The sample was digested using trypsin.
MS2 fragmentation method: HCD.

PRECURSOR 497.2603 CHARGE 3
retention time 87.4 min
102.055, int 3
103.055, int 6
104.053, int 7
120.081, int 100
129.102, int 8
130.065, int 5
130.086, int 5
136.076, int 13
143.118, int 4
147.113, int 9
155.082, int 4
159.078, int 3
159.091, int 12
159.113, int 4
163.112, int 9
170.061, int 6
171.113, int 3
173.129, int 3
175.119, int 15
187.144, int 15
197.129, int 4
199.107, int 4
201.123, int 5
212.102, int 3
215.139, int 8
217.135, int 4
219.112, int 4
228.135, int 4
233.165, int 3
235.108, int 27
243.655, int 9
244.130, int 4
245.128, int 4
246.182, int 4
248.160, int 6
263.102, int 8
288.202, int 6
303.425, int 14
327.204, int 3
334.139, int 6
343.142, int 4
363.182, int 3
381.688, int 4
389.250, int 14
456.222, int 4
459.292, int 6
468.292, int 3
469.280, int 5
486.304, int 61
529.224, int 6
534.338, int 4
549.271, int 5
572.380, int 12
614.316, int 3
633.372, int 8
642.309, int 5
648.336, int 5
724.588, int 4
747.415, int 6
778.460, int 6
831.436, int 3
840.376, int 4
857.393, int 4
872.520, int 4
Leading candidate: WPGGMLTNFPTIR 99%
Chemical formula: C69H104N18O17S
Calculated mass: 1488.7548 Da
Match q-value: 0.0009
Measured neutral mass: 1488.759 Da
Annotation: y1 175.119, y2 288.202, y3 389.250, y4 486.304, y4²⁺ 243.655, y5 633.372, y6 747.415, b5 529.224, b6 642.309, b8 857.393, y4-H2O 468.292, y4-NH3 469.280, y7-NH3 831.436, b8-NH3 840.376, a6 614.316, int PG 155.082, int PT-CO 171.113, int LT-CO 187.144, int LT-H2O 197.129, int PT 199.107, int PGG 212.102, int LT 215.139, int FP-CO 217.135, int FP 245.128, int PGGM 343.142, imm(M) 104.053, imm(F) 120.081, imm(W) 159.091